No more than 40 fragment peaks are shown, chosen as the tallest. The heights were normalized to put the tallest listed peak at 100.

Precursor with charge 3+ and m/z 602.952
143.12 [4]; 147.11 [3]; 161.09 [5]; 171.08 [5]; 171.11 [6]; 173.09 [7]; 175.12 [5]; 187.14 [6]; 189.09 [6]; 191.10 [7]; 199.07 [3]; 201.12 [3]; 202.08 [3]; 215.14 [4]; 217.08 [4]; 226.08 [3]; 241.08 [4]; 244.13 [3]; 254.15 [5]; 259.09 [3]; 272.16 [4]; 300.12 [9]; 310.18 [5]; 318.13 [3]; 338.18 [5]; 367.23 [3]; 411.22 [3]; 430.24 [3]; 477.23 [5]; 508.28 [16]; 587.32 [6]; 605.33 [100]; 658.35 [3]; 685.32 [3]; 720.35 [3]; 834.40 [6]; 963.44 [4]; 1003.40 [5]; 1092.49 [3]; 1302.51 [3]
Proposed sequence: VATLNSEEENDPPTYK
Chance of being right: 0.99
Mods: none
Formula: C77H119N19O31
Share of listed intensity explained: 75%
Cleavages seen: 11 of 15
Protein match: Vigilin (Hdlbp, Q8VDJ3)
Residues: 26-41
Taxon: Mus musculus
Residues whose order the peaks leave open: V1-A2, L4-E7
Fragment matches: 143.12 a2+ | 147.11 y1+ | 171.11 b2+ | 173.09 int. AT | 187.14 int. TL-CO | 189.09 int. SE-CO | 199.07 int. SE-H2O | 202.08 int. NS | 215.14 int. TL | 217.08 int. SE | 241.08 int. EE-H2O | 254.15 b3-H2O+ | 259.09 int. EE | 272.16 b3+ | 310.18 y2+ | 367.23 b4-H2O+ | 411.22 y3+ | 508.28 y4+ | 587.32 y5-H2O+ | 605.33 y5+ | 720.35 y6+ | 834.40 y7+ | 963.44 y8+ | 1092.49 y9+

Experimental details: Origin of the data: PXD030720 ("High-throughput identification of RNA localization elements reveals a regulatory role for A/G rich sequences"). Species sampled: Mus musculus. Experimental condition: material: RNA pull-down eluate from differentiated neuronal cell lysate; extract: desthiobiotinylated RNA affinity purification. Peptides were generated by digestion with trypsin. These spectra were measured on Q Exactive HF. The software merged each recognised isotope cluster into one peak at charge 1.